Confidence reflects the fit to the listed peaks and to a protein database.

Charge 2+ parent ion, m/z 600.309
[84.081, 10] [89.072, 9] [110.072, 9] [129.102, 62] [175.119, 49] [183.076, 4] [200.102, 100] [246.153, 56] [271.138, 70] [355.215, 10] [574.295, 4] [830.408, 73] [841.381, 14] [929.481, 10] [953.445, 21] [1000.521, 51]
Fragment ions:
175.119 y1+
246.153 y2+
574.295 y5+
830.408 y7+
929.481 y8+
1000.521 y9+
200.102 b2+
271.138 b3+
183.076 b2-NH3+
Call: AQAVQQEAQAR
Est. probability: 0.99
PTMs: none
Molecular formula: C48H82N18O18
Calculated mass: 1198.6054 Da
Protein match: Multidrug efflux RND membrane fusion protein MexC (mexC, Q88J32)
Position in protein: 113-123
Protein's organism: Pseudomonas putida
Residues whose order the peaks leave open: A1-Q2, E7-Q9

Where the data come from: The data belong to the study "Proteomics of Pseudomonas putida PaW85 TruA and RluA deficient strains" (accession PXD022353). Material from Pseudomonas putida KT2440 was analysed. The sample was digested using trypsin. For these measurements the instrument was LTQ Orbitrap XL.